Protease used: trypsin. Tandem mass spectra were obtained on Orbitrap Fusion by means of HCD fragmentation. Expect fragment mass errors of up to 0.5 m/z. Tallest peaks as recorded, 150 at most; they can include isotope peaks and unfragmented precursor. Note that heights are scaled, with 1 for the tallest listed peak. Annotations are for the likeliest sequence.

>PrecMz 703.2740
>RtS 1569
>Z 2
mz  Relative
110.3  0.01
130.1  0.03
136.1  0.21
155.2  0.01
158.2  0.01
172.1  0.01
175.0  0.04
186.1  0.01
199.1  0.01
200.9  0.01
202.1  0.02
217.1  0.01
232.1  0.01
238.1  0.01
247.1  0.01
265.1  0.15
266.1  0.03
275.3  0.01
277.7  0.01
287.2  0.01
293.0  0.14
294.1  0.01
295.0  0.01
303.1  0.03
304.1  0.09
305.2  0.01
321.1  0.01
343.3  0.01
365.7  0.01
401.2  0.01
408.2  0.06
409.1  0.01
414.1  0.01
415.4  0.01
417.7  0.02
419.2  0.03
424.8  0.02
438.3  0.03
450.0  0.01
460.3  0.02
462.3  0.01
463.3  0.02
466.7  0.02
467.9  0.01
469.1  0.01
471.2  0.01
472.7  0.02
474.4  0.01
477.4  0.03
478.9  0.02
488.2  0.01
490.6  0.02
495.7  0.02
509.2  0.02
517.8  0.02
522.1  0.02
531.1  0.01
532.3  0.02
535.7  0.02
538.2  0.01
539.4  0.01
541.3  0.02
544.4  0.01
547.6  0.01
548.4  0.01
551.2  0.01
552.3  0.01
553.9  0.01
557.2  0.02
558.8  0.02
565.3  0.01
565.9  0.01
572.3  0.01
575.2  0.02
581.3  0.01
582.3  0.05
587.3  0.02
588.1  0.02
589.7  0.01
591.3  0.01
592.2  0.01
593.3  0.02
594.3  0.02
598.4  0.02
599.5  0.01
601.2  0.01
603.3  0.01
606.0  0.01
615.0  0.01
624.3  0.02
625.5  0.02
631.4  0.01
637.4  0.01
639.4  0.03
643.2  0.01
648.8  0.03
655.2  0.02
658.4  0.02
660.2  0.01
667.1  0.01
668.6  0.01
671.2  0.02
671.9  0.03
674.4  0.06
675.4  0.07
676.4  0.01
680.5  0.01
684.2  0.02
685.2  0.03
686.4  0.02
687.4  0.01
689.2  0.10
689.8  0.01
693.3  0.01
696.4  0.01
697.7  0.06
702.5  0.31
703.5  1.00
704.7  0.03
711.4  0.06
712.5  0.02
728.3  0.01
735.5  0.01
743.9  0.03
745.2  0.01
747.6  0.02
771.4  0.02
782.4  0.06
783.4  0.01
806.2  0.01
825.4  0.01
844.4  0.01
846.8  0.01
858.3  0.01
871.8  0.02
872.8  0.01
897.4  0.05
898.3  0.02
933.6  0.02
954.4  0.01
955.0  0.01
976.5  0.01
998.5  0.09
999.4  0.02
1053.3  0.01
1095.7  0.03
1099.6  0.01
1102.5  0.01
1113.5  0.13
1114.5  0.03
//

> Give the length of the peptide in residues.
It contains 11 residues.

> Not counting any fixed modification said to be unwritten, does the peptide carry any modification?
None.

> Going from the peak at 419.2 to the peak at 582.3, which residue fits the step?
The two peaks differ by 163.1; this matches tyrosine (Y), residue mass 163.1.

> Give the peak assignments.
[(175.0, "y1 +R"), (304.1, "y2 +E"), (419.2, "y3 +D"), (582.3, "y4 +Y"), (711.4, "y5 +E"), (782.4, "y6 +A"), (897.4, "y7 +D"), (998.5, "y8 +T"), (1113.5, "y9 +D"), (293.0, "b2 +YE"), (408.2, "b3 +D"), (509.2, "b4 +T"), (624.3, "b5 +D"), (1102.5, "b9"), (401.2, "y3-H2O"), (565.3, "y4-NH3"), (806.2, "b7-H2O"), (265.1, "a2"), (409.1, "b3+i"), (712.5, "y5+i"), (783.4, "y6+i"), (898.3, "y7+i"), (999.4, "y8+i"), (1114.5, "y9+i")]

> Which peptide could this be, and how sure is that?
YEDTDAEYDER (prob. 99%)

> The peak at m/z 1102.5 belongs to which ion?
The annotation at m/z 1102.5 is b9, which stands for the first 9 residues (YEDTDAEYD), charge 1+.

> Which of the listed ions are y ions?
y1, y2, y3, y4, y5, y6, y7, y8 and y9.

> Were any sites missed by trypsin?
It has none.

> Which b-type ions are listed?
b2, b3, b4, b5 and b9.